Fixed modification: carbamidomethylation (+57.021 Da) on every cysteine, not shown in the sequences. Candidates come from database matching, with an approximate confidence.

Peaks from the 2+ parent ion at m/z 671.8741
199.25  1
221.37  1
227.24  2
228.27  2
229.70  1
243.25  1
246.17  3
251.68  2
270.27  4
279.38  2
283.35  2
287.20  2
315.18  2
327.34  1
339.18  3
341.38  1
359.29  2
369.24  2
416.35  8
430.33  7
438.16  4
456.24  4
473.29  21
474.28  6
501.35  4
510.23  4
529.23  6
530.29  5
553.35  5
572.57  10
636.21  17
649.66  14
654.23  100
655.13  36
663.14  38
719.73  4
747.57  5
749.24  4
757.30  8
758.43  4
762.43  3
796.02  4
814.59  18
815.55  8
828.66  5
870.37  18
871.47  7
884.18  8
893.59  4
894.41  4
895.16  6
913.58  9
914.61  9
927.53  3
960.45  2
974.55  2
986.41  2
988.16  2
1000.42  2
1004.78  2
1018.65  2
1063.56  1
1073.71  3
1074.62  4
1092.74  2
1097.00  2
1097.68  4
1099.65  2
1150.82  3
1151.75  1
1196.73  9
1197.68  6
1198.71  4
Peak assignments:
y2	246.17
y3	359.29
y4	416.35
y5	473.29
y8	814.59
y9	913.58
y10	1073.71
b3	270.27
b4	430.33
b5	529.23
b7	757.30
b8	870.37
b9	927.53
b11	1097.68
b12	1196.73
y2-H2O	228.27
y5-NH3	456.24
a5	501.35
precursor-H2O(2+)	663.14
y5 13C	474.28
b7 13C	758.43
y8 13C	815.55
b8 13C	871.47
b12 13C	1197.68
Hits: {"(+27.99)-LGACVDLLGGLVK": "90%"}
PTMs: formylation on the N-terminus; Molecular formula: C59H103N15O18S; Share of listed intensity explained: 39%; Precursor neutral mass: 1341.734 Da

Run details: The sample was prepared from Arabidopsis thaliana. The peptides come from proteins digested with trypsin. Data acquired on LTQ Orbitrap Velos. Expect fragment mass errors of up to 0.5 m/z.